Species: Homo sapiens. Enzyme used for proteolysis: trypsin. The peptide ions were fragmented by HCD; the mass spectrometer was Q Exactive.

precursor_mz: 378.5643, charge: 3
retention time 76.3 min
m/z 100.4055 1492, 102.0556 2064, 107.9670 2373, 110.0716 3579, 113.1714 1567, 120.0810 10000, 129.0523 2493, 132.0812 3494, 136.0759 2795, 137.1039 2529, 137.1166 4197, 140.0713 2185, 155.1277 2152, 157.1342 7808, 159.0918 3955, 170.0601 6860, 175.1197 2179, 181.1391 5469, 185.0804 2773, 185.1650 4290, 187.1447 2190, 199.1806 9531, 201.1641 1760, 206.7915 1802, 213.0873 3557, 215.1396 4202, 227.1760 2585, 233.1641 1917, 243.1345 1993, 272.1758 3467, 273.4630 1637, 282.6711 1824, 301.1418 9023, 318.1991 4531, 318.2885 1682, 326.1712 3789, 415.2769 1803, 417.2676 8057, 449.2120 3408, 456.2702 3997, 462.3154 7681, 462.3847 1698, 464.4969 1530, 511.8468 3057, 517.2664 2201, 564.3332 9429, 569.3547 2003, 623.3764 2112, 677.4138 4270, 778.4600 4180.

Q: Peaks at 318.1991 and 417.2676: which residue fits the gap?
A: Taking the difference yields 99.0685, in agreement with valine (V), residue mass 99.0684.

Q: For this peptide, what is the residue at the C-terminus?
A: It is arginine (R).

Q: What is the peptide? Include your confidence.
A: LLETLFVHR[Label:13C(6)]
Conf.: near certain, 99%
Other possibilities: n/a

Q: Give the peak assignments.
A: {"120.0810": "imm(F)", "199.1806": "a2", "564.3332": "y4", "417.2676": "y3", "181.1391": "y1", "318.1991": "y2", "677.4138": "y5", "778.4600": "y6", "110.0716": "imm(H)", "227.1760": "b2", "102.0556": "imm(E)", "282.6711": "y4++"}

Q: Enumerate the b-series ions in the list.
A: b2.